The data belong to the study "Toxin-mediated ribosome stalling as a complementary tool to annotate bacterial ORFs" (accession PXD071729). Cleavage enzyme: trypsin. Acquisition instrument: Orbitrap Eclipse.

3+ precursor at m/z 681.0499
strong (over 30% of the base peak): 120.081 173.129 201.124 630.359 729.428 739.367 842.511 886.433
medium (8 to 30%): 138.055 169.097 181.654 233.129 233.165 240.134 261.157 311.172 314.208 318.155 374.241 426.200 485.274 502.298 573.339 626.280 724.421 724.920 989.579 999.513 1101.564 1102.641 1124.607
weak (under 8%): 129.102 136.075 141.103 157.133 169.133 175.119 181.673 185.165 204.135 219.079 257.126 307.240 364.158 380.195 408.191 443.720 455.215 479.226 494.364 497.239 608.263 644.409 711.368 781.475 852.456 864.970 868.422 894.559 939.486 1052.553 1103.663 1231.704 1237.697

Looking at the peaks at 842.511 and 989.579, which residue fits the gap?
Here the gap is 147.068, a match for phenylalanine (F) with its residue mass of 147.068.

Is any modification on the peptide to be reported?
No modification to report.

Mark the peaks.
204.135 (y2), 261.157 (y3), 374.241 (y4), 502.298 (y5), 573.339 (y6), 630.359 (y7), 729.428 (y8), 842.511 (y9), 989.579 (y10), 1231.704 (y12), 201.124 (b2), 314.208 (b3), 939.486 (b10), 1052.553 (b11), 129.102 (y1-18), 485.274 (y5-17), 173.129 (a2), 141.103 (int PA-28), 169.097 (int PA), 240.134 (int PAA), 257.126 (int GAQ), 311.172 (int PAAA), 426.200 (int PAAAD), 497.239 (int PAAADA), 120.081 (immonium F)

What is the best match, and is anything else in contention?
SLIPAAADAELFIVGAQLGGK (prob. 99%)

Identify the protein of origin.
Probable acyl-CoA dehydrogenase FadE24 (fadE24, P95187), residues 261 to 281.

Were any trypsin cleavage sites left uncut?
No site was missed.

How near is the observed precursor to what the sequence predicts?
Theoretical m/z 681.0491; mass error +1.1 ppm.

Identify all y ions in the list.
y2, y3, y4, y5, y6, y7, y8, y9, y10 and y12.